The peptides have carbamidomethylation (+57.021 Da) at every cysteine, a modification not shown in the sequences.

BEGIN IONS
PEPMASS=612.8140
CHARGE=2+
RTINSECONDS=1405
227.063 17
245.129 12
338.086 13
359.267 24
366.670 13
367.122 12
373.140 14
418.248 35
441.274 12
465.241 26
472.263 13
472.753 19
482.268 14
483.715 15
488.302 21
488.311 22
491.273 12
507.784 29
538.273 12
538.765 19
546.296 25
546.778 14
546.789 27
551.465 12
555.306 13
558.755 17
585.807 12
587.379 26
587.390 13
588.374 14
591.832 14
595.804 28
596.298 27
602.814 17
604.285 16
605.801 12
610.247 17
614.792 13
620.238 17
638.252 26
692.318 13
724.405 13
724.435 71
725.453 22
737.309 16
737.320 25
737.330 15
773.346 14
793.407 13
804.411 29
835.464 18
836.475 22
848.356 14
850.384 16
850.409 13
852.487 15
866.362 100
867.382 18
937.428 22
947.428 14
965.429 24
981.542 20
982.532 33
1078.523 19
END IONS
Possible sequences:
1. DQEQHVEVLK (prob. 99%)
Modifications: none
Molecular formula: C52H85N15O19
Bond coverage: 9 of 9
Organism: Candidatus Lokiarchaeum
Measured neutral mass: 1223.613 Da
Stretches of unproven order: none
Annotated peaks: 359.267: y3, 488.311: y4, 587.379: y5, 724.435: y6, 852.487: y7, 981.542: y8, 491.273: y8^2+, 555.306: y9^2+, 373.140: b3, 638.252: b5, 737.320: b6, 866.362: b7, 965.429: b8, 1078.523: b9, 835.464: y7-NH3, 482.268: y8-H2O^2+, 546.296: y9-H2O^2+, 546.789: y9-NH3^2+, 227.063: b2-NH3, 620.238: b5-H2O, 848.356: b7-H2O, 947.428: b8-H2O, 441.274: VEVL internal

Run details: Species of origin: Candidatus Lokiarchaeum ossiferum. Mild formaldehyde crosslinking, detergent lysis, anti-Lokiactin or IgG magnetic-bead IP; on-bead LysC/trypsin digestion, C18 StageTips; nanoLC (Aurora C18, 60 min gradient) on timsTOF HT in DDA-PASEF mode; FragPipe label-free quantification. The sample: material: formaldehyde-crosslinked cell lysate; treatment: anti-Lokiactin antibody pull-down; extract: immunoprecipitation, on-bead digest. The peptides result from digestion with trypsin. Spectra were acquired on timsTOF HT.